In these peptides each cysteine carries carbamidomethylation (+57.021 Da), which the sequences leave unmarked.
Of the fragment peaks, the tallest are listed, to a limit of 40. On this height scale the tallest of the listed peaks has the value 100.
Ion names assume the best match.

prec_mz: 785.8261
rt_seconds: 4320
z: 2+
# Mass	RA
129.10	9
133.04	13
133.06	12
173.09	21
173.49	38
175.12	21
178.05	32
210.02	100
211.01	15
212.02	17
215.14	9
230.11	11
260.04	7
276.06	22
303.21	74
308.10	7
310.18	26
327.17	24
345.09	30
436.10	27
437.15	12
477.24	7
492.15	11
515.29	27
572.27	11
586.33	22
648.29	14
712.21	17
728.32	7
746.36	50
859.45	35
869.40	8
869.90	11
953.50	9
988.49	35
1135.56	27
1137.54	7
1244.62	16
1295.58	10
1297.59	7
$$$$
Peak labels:
175.12,y1
303.21,y2
515.29,y4
586.33,y5
746.36,y6
859.45,y7
988.49,y8
1135.56,y9
1295.58,y10
648.29,y10++
728.32,y11++
276.06,b2
436.10,b3
712.21,b5
308.10,internal-CF
437.15,internal-CFE
133.04,Imm-C(cam)
First choice: DCCFEICAPDKR
Match confidence: secure, 99%
Not ruled out: none in contention
Calculated monoisotopic mass: 1569.6374 Da
Explained intensity: 49%
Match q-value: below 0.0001
Order not fixed by the main ion series: P9-D10

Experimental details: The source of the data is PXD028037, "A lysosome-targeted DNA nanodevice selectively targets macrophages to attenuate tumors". The sample originates from Mus musculus. Proteins were subjected to digestion with trypsin. The mass spectrometer used was Orbitrap Fusion Lumos, with HCD as the fragmentation method.